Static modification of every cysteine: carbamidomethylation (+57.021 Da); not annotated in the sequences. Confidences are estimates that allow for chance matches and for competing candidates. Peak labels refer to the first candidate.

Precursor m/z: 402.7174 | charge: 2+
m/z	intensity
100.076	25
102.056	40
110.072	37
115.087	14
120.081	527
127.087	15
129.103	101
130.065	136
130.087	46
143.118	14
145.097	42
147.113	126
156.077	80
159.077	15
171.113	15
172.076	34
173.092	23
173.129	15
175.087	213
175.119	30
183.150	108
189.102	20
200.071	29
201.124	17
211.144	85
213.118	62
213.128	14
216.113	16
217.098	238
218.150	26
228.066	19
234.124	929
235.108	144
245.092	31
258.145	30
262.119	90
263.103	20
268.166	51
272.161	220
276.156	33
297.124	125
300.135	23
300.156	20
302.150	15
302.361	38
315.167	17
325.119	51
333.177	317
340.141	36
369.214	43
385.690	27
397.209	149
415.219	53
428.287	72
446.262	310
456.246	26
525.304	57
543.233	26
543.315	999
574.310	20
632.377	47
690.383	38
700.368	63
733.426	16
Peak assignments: 147.113 (y(1)) | 276.156 (y(2)) | 333.177 (y(3)) | 446.262 (y(4)) | 543.315 (y(5)) | 272.161 (y(5)++) | 690.383 (y(6)) | 262.119 (b(2)) | 129.103 (y(1)-H2O) | 130.087 (y(1)-NH3) | 258.145 (y(2)-H2O) | 315.167 (y(3)-H2O) | 525.304 (y(5)-H2O) | 245.092 (b(2)-NH3) | 234.124 (a(2)) | 143.118 (int. LG-CO) | 171.113 (int. LG) | 183.150 (int. PL-CO) | 211.144 (int. PL) | 268.166 (int. PLG) | 300.156 (int. LGE) | 397.209 (int. PLGE) | 102.056 (E immonium) | 120.081 (F immonium)
Best hit: NFPLGEK, probability 99%
Molecular formula: C37H57N9O11; Calculated monoisotopic mass: 803.4178 Da; Matched intensity: 69%; Backbone bonds with an ion: 6 of 6; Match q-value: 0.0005; Measured neutral mass: 803.420 Da

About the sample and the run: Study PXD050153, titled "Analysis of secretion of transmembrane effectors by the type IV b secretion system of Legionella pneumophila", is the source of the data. Origin (species): Legionella pneumophila. Protease for the digest: trypsin. MS2 spectra: HCD, acquired on Q Exactive.